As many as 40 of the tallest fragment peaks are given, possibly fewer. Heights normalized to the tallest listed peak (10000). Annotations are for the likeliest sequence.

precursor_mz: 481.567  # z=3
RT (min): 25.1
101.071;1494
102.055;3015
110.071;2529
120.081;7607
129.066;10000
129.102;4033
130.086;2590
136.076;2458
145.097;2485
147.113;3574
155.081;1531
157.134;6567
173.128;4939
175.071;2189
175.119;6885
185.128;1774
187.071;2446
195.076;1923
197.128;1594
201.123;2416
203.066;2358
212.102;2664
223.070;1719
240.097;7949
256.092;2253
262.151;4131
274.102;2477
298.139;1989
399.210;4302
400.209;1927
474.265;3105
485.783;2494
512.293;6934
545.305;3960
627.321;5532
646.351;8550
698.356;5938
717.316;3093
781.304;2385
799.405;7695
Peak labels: 175.119 is y1 | 262.151 is y2 | 399.210 is y3 | 512.293 is y4 | 627.321 is y5 | 698.356 is y6 | 799.405 is y7 | 400.209 is y7 2+ | 240.097 is b2-H2O | 102.055 is a1 | 256.092 is internal-ADS-H2O | 274.102 is internal-ADS | 101.071 is Q immonium | 110.071 is H immonium
Peptide: EQADSLTADLHSR
Reliability: firm, 99%
Close rivals: none in contention
Modifications: none
Source protein: Citrate synthase (PHATRDRAFT_30145, B7G9P5)
Organism: Phaeodactylum tricornutum
Order not shown by the fragments: E1-L6

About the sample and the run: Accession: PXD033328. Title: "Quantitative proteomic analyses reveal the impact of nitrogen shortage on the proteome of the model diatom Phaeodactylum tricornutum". Sample organism: Phaeodactylum tricornutum. Recorded for this sample: strain: Pt1 CCMP2561; material: cells; time: 7 days. The proteins underwent trypsin digestion. Mass spectrometer: Q Exactive HF. Fragmentation method: HCD.